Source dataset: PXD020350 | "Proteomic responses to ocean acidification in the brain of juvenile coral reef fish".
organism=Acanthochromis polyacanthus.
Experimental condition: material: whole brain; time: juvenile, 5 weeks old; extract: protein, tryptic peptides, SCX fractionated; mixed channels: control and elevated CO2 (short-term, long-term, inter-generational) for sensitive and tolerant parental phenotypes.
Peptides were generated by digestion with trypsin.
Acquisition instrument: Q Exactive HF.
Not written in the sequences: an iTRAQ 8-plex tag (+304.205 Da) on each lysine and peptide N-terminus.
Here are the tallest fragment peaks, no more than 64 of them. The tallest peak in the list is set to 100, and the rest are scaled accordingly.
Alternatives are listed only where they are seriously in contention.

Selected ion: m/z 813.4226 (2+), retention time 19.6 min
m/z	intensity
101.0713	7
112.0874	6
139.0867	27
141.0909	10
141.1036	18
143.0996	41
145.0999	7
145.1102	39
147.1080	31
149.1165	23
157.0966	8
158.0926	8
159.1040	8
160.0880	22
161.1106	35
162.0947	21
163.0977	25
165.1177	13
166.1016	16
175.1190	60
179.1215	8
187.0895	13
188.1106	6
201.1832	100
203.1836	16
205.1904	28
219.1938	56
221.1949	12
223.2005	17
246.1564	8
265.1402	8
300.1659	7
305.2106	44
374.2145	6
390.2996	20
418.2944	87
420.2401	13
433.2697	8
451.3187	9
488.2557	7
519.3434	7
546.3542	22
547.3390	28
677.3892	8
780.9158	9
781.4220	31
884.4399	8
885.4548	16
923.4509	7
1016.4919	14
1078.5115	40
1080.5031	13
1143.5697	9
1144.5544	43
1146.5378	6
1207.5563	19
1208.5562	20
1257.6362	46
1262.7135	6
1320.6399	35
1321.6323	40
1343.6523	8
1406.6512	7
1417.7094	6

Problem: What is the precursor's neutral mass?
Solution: 1624.831 Da, the result of (m/z minus 1.00728) times 2.

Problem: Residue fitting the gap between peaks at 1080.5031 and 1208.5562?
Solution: Subtraction gives 128.0531, which matches the residue mass of glutamine (Q) (128.0586).

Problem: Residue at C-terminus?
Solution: Arginine, i.e. R.

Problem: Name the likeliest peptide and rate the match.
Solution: IQMSNLM(ox)NQAR (prob. 90%); or IQM(ox)SNLMNQAR (prob. 5%)

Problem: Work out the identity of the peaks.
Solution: 175.1190 [y1], 246.1564 [y2], 374.2145 [y3], 488.2557 [y4], 1080.5031 [y9], 1208.5562 [y10], 418.2944 [b1], 546.3542 [b2], 677.3892 [b3], 158.0926 [y1-17], 885.4548 [y8-64], 1016.4919 [y9-64], 1144.5544 [y10-64], 390.2996 [a1], 781.4220 [precursor-64^2], 101.0713 [imm(Q)], 112.0874 [imm(R-17)], 305.2106 [tag ion]

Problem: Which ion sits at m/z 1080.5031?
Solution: The identity of the m/z 1080.5031 peak is y9: the last 9 residues (MSNLMNQAR), charge 1+.

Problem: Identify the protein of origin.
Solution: ATPase H+ transporting V1 subunit E1a (A0A3Q1GAH8), residues 70 to 80 (not unique: other genes encoding it, 2).

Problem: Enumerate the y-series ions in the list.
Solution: y1, y2, y3, y4, y9 and y10.